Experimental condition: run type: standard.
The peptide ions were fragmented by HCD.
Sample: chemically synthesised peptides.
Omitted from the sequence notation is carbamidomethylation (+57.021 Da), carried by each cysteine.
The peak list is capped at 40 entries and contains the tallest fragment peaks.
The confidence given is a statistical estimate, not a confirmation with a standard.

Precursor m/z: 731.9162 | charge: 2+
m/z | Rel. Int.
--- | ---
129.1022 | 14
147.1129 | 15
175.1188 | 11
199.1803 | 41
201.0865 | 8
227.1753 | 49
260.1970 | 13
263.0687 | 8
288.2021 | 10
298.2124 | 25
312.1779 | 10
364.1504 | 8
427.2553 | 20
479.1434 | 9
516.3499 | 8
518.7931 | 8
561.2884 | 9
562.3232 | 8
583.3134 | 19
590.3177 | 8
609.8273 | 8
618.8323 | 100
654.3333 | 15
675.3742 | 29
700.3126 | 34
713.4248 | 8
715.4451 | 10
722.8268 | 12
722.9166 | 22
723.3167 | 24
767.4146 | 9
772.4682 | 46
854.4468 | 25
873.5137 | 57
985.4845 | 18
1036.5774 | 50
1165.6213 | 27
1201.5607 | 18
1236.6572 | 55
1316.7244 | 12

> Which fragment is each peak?
y1 +K (147.1129), y2 +L (260.1970), y4 +QK (516.3499), y6 +AQ (715.4451), y7 +G (772.4682), y8 +T (873.5137), y9 +Y (1036.5774), y9++ (518.7931), y10 +E (1165.6213), y10++ (583.3134), y11 +A (1236.6572), y11++ (618.8323), y12++ +L (675.3742), b2 +LL (227.1753), b3 +A (298.2124), b4 +E (427.2553), b5 +Y (590.3177), b12 (1316.7244), y1-H2O (129.1022), y11-H2O++ (609.8273), a2 (199.1803), a5 (562.3232), p-H2O++ (722.9166), AE internal (201.0865), AEY internal (364.1504)

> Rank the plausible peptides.
LLAEYTGAQQKLK 0.99

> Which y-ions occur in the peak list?
y1, y2, y4, y6, y7, y8, y9, y10, y11 and y12.

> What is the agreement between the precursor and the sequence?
-0.9 ppm, based on a calculated m/z of 731.9168.

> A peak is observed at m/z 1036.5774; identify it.
m/z: 1036.5774 | Ion: y9 | Description: the last 9 residues (YTGAQQKLK), charge 1+

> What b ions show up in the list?
b2, b3, b4, b5 and b12.